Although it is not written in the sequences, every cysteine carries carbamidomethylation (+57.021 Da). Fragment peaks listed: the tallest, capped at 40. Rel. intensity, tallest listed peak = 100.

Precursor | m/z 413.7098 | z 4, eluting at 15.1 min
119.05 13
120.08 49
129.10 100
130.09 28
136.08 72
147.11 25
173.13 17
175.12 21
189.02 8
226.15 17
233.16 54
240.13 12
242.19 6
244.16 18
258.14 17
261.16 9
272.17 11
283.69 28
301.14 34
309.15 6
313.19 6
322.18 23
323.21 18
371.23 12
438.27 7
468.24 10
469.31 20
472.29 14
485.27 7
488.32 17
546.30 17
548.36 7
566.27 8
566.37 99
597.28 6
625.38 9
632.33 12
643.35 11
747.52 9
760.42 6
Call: KLENYDEKENLEK
Match probability: 0.99
Elemental formula: C71H114N18O27
Theoretical neutral mass: 1650.8101 Da
Error: +0.0 ppm
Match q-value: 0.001
Protein match: Ubiquitin-like protein, putative (PF3D7_0922100, Q8I2T2)
Taxon: Plasmodium falciparum
Observed mass: 1650.810 Da
Order not fixed by the main ion series: K1-L2, Y5-E7, E9-E12
Peak annotations:
129.10	y1-H2O
130.09	y1-NH3
136.08	immonium Y
147.11	y1
242.19	b2
258.14	y2-H2O
371.23	b3
468.24	b4-NH3
485.27	b4
566.27	b9-H2O²⁺
632.33	y5
760.42	y6

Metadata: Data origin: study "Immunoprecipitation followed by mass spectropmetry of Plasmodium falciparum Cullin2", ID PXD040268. Sample species: Plasmodium falciparum 3D7. The study identifies interaction partners of Plasmodium falciparum Cullin-2 by anti-HA immunoprecipitation and mass spectrometry. Parasites expressing HA-tagged Cullin-2 (cDDHA knock-in, kept on trimethoprim) were compared with wild-type parasite control immunoprecipitates in three experiments. The digesting enzyme was trypsin. Instrument: Q Exactive HF, HCD.